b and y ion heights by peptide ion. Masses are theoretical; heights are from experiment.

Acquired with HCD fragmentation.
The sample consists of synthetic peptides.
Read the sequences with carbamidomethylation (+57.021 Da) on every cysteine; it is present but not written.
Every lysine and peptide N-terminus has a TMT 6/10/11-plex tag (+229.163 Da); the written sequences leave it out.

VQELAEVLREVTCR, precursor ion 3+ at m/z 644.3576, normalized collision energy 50
<175.1190, 52> [y1]
<329.2386, 46> [b1]
<335.1496, 10> [y2]
<436.1973, 11> [y3]
<457.2972, 56> [b2]
<467.2504, 2> [y7++]
<516.7845, 4> [y8++]
<535.2657, 19> [y4]
<586.3398, 100> [b3]
<634.3822, 3> [b9++]
<664.3083, 18> [y5]
<673.3665, 2> [y11++]
<698.9035, 2> [b10++]
<699.4238, 43> [b4]
<770.4610, 30> [b5]
<899.5035, 25> [b6]
<998.5720, 4> [b7]
<1111.6560, 2> [b8]

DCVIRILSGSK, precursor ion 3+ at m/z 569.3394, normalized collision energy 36
<304.1843, 1> [y4++]
<345.1971, 38> [b1]
<376.2757, 17> [y1]
<437.2443, 48> [b5++]
<463.3078, 14> [y2]
<493.7864, 6> [b6++]
<495.3189, 6> [y7++]
<505.2278, 24> [b2]
<520.3292, 45> [y3]
<550.3284, 14> [b7++]
<551.8609, 9> [y8++]
<593.8444, 4> [b8++]
<601.3951, 6> [y9++]
<604.2962, 58> [b3]
<607.3613, 100> [y4]
<622.3552, 6> [b9++]
<665.8712, 5> [b10++]
<681.4105, 64> [y10++]
<717.3802, 19> [b4]
<720.4453, 50> [y5]
<833.5294, 33> [y6]
<1099.6495, 2> [b7]

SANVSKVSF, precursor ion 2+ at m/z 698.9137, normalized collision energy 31
<253.1183, 2> [y2]
<317.2022, 33> [b1]
<388.2393, 27> [b2]
<502.2823, 46> [b3]
<523.3240, 96> [b6++]
<572.8582, 100> [b7++]
<601.3507, 45> [b4]
<616.3741, 77> [b8++]
<688.3827, 24> [b5]
<709.4446, 19> [y4]
<796.4766, 53> [y5]
<895.5450, 19> [y6]
<1009.5880, 24> [y7]
<1045.6406, 2> [b6]
<1080.6251, 28> [y8]